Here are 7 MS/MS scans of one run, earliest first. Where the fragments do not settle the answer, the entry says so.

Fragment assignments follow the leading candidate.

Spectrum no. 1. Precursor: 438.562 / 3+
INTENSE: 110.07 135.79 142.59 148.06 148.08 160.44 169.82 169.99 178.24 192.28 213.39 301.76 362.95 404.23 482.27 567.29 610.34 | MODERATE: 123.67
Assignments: y3 = 404.23, y4 = 567.29, b4 = 482.27, b5 = 610.34, Imm-H = 110.07
ID: RPEVQHYQTR (good)
Modified residues: none
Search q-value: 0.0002
Residues whose order the peaks leave open: R1-V4, Q8-R10

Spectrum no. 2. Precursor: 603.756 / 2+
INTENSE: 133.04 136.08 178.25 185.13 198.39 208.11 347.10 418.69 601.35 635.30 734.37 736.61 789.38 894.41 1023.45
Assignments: y6 = 789.38, b3 = 347.10, a1 = 133.04
ID: C(cam)DAALQEDER (tentative)

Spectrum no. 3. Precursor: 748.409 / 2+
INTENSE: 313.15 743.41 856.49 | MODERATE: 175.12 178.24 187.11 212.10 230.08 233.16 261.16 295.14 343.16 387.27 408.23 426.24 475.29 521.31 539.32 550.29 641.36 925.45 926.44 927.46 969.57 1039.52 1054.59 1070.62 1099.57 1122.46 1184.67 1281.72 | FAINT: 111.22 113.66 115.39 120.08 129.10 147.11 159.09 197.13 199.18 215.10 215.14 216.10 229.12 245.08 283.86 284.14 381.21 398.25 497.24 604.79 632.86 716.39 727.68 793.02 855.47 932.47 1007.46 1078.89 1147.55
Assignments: y1 = 175.12, y3 = 387.27, y7 = 743.41, y8 = 856.49, y9 = 969.57, y10 = 1070.62, y11 = 1184.67, y12 = 1281.72, y12++ = 641.36, b2 = 215.10, a2 = 187.11, internal VP = 197.13, internal PN = 212.10, internal TI = 215.14, internal NT = 216.10, internal DL = 229.12, internal PNT-H2O = 295.14, internal PNT = 313.15, internal PNTI = 426.24, internal PNTIL = 539.32
ID: DVPNTILPSGDLVR (firm)
Modified residues: none
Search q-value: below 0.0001
Residues whose order the peaks leave open: D1-V2, P8-D11, L12-V13

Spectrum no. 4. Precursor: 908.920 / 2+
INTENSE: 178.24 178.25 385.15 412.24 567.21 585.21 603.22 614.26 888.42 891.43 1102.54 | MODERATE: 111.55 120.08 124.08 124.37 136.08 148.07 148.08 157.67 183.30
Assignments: y3 = 412.24, y7 = 888.42, b3 = 385.15, b5 = 603.22, b5-H2O = 585.21, Imm-Y = 136.08
ID: (pyro)-QWSMSINVPTDYHQK (good)
Modified residues: cyclisation to pyroglutamate on the N-terminus
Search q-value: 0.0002
Residues whose order the peaks leave open: Q1-S3, M4-S5, I6-V8, P9-Y12, H13-K15

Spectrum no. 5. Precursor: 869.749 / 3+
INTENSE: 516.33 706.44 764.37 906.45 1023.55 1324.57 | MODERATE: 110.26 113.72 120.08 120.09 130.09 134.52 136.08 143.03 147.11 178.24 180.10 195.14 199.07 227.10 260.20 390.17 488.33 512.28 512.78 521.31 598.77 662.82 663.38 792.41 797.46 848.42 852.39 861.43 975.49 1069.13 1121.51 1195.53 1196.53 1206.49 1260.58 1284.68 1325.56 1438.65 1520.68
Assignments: y1 = 147.11, y2 = 260.20, y4 = 521.31, y6 = 797.46, y8 = 1023.55, y8++ = 512.28, b4 = 516.33, b6 = 792.41, b7 = 906.45, b9 = 1195.53, b10 = 1324.57, y1-NH3 = 130.09, b10-CH4SO = 1260.58, a4 = 488.33, parent-CH4SO+++ = 848.42, internal PE = 227.10, internal IM(ox)E = 390.17, internal PEYLNF = 764.37, Imm-F = 120.08, Imm-Y = 136.08, y8++ isotope = 512.78, b9 isotope = 1196.53
ID: RVFIM(ox)ENC(cam)EELM(ox)PEYLNFIK (firm)
Modified residues: oxidation on M5, carbamidomethylation on C8 and oxidation on M12
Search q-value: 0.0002
Residues whose order the peaks leave open: R1-I4, M5-E6, C8-E9, L11-M12, P13-E14, Y15-L16, N17-F18

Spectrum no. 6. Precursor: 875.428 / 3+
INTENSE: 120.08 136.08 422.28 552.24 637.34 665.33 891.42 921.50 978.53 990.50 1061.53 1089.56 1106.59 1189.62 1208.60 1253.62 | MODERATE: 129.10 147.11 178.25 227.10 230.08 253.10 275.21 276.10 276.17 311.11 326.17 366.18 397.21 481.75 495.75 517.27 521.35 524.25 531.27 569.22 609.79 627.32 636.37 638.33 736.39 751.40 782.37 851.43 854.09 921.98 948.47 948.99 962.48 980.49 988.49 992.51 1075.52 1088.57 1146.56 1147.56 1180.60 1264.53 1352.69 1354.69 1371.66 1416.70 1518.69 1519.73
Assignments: y1 = 147.11, y2 = 275.21, y3 = 422.28, y4 = 521.35, y5 = 636.37, y6 = 751.40, y8 = 921.50, y9 = 978.53, y10 = 1106.59, y11 = 1253.62, y11++ = 627.32, y12 = 1416.70, y17++ = 980.49, b5 = 552.24, b6 = 665.33, b8 = 891.42, b9 = 990.50, b9++ = 495.75, b10 = 1061.53, b10++ = 531.27, b11 = 1208.60, b12 = 1371.66, b13 = 1518.69, y1-H2O = 129.10, y10-H2O = 1088.57, y10-NH3 = 1089.56, y11-CH4SO = 1189.62, y12-CH4SO = 1352.69, a5 = 524.25, a6 = 637.34, a11 = 1180.60, parent-CH4SO+++ = 854.09, internal PE = 227.10, internal DH = 253.10, internal M(ox)Q = 276.10, internal FK = 276.17, internal YM(ox) = 311.11, internal PEV = 326.17, internal LDH = 366.18, internal PEVA = 397.21, Imm-F = 120.08, Imm-Y = 136.08
ID: GELDHLPEVAFYM(ox)QGGIDDVFKK (firm)
Modified residues: oxidation on M13
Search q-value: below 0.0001
Residues whose order the peaks leave open: G1-H5, P7-E8, G16-I17

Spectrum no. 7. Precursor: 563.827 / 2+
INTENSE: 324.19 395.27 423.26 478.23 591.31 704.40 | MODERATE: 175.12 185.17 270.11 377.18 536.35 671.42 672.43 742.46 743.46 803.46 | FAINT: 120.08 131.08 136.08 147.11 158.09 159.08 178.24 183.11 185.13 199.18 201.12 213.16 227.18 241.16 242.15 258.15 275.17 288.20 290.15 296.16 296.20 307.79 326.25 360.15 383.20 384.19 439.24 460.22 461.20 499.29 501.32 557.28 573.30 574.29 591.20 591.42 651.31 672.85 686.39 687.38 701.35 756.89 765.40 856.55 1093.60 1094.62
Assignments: y1 = 175.12, y2 = 290.15, y3 = 377.18, y4 = 478.23, y5 = 591.31, y5++ = 296.16, y6 = 704.40, y7 = 803.46, b3 = 324.19, b4 = 423.26, b5 = 536.35, y1-NH3 = 158.09, y3-NH3 = 360.15, y4-H2O = 460.22, y4-NH3 = 461.20, y5-H2O = 573.30, y6-H2O = 686.39, y6-NH3 = 687.38, a2 = 183.11, a3 = 296.20, a4 = 395.27, internal VL-CO = 185.17, internal LI-CO = 199.18, internal VL = 213.16, internal LI = 227.18, internal LVL = 326.25
ID: (pyro)-QVLVLITSDR (firm)
Modified residues: cyclisation to pyroglutamate on the N-terminus
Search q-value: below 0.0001
Residues whose order the peaks leave open: Q1-L3

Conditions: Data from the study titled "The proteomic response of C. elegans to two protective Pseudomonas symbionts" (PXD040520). Taxonomy: Caenorhabditis elegans. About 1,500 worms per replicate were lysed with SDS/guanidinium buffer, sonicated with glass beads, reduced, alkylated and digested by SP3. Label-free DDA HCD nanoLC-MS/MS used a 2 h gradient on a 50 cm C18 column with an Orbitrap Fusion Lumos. Recorded for this sample: material: whole body; genotype: wild type; treatment: Pseudomonas lurida MYb11; time: 12 h post L4 (young adult); medium: peptone-free medium plates. Digest: trypsin. Precursors were fragmented using HCD; instrument: Orbitrap Fusion Lumos.